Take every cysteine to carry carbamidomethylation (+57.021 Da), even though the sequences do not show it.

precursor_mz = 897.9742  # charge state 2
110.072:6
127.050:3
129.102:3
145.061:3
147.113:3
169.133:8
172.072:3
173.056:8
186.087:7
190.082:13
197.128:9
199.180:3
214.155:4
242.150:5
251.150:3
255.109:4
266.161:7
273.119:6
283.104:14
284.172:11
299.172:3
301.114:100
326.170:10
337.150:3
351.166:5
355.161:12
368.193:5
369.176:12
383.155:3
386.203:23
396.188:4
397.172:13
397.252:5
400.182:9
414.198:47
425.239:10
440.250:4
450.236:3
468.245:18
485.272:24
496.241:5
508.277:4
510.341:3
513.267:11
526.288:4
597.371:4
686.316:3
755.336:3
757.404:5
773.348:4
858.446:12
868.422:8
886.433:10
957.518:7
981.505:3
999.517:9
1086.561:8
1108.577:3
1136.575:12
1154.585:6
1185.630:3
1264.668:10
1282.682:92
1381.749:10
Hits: {"NGEIVPVEVTCSLIHK": "99%"}
Modified residues: only the fixed ones | Chemical formula: C78H131N21O25S | Calculated mass: 1793.9346 Da | Error: -0.4 ppm | Intensity explained: 72% | Bond coverage: 14 of 15 | Protein match: UMP-CMP kinase (LOC113505327, A0A7E5WT56)
Annotated peaks: 147.11 [y1], 284.17 [y2], 397.25 [y3], 510.34 [y4], 597.37 [y5], 757.40 [y6], 858.45 [y7], 957.52 [y8], 1086.56 [y9], 1185.63 [y10], 1282.68 [y11], 1381.75 [y12], 172.07 [b2], 301.11 [b3], 414.20 [b4], 513.27 [b5], 129.10 [y1-H2O], 266.16 [y2-H2O], 1264.67 [y11-H2O], 283.10 [b3-H2O], 396.19 [b4-H2O], 397.17 [b4-NH3], 496.24 [b5-NH3], 273.12 [a3], 386.20 [a4], 485.27 [a5], 169.13 [VP-CO internal], 197.13 [VP internal], 251.15 [IH internal], 326.17 [PVE internal], 425.24 [VPVE internal], 526.29 [PVEVT internal], 686.32 [PVEVTC internal], 110.07 [immonium H]

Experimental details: The study's record names Spodoptera frugiperda and Trichoplusia ni. The sample: strain: Sf21; material: cells; extract: tryptic peptides, high pH reversed-phase prefractionated; method: MaxQuant Andromeda peak list, HCD FTMS. Peptides were generated by digestion with trypsin. Fragments with a clear isotope pattern were recalculated as singly charged ions.